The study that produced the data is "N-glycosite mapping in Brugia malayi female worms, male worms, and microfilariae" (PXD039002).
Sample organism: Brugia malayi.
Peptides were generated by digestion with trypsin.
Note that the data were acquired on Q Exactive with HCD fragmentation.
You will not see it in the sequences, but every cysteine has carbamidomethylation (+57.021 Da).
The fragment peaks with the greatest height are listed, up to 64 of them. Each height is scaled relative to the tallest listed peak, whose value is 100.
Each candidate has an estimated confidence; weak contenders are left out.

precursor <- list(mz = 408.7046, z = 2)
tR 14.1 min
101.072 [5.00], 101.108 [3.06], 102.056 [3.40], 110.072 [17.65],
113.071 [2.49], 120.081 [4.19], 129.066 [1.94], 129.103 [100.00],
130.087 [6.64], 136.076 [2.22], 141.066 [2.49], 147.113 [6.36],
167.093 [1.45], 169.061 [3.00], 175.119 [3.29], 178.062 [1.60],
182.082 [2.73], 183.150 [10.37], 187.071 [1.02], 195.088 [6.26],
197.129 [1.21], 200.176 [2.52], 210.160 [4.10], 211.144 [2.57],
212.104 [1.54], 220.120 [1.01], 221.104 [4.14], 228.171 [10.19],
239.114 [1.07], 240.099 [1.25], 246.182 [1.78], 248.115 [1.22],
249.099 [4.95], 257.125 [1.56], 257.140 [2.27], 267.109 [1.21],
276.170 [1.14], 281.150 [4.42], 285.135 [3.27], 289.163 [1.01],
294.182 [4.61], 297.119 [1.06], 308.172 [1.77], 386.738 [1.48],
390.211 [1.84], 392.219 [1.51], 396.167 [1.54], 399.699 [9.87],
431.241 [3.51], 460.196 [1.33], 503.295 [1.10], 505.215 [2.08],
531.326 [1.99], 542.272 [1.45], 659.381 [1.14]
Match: EGAQHFK
ID confidence: 99%
Alternatives: none
Modified residues: none
Intensity explained: 64%
Order not shown by the fragments: E1-G2, A3-Q4
Peak labels:
- y1-H2O, 129.103
- immonium H, 110.072
- prec-H2O²⁺, 399.699
- y1-NH3, 130.087
- y1, 147.113
- immonium Q, 101.072
- y2, 294.182
- immonium F, 120.081
- y3, 431.241
- a1, 102.056
- immonium K, 101.108
- b2-H2O, 169.061
- b5-H2O, 505.215
- internal GAQ, 257.125
- y4-NH3, 542.272
- b3-H2O, 240.099
- y2-H2O, 276.170
- b2, 187.071